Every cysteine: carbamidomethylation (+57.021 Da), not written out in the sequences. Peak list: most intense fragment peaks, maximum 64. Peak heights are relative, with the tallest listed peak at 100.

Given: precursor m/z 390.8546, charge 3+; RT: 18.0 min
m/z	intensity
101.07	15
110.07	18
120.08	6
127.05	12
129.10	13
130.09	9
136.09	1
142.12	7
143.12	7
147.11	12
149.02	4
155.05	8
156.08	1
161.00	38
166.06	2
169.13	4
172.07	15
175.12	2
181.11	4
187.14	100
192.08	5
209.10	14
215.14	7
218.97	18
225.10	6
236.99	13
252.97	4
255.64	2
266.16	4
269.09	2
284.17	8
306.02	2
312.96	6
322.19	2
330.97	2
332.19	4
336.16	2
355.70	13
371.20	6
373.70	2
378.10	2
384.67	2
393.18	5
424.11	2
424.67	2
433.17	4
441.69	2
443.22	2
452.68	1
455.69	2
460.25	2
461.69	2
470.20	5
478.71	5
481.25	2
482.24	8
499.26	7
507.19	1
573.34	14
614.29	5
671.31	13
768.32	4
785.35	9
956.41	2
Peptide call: TIGNNGDQSHK
Conf.: 99%
Mods: none
Chemical formula: C46H75N17O19
Explained intensity: 57%
Cleavages seen: 8 of 10
Measured neutral mass: 1169.542 Da
Residues the ladder does not order: T1-I2, G3-N4
Fragment matches: 101.07 = immonium Q, 110.07 = immonium H, 129.10 = y1-H2O+, 130.09 = y1-NH3+, 147.11 = y1+, 172.07 = int. GN, 187.14 = a2+, 215.14 = b2+, 225.10 = int. SH, 266.16 = y2-H2O+, 284.17 = y2+, 336.16 = y6++, 371.20 = y3+, 384.67 = y7-NH3++, 393.18 = y7++, 441.69 = y8-NH3++, 470.20 = y9-NH3++, 478.71 = y9++, 481.25 = y4-H2O+, 482.24 = b5-H2O+, 499.26 = y4+, 614.29 = y5+, 671.31 = y6+, 768.32 = y7-NH3+, 785.35 = y7+, 956.41 = y9+

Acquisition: The analysed material came from Homo sapiens. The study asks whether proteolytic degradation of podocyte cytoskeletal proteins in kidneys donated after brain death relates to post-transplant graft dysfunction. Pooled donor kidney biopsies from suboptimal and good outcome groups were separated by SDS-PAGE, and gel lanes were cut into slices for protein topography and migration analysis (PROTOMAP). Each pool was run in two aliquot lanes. Sample conditions: run type: fraction series; material: kidney cortex biopsy, pooled; fraction: gel slice 16. Proteins were digested with trypsin. Acquisition instrument: Q Exactive HF.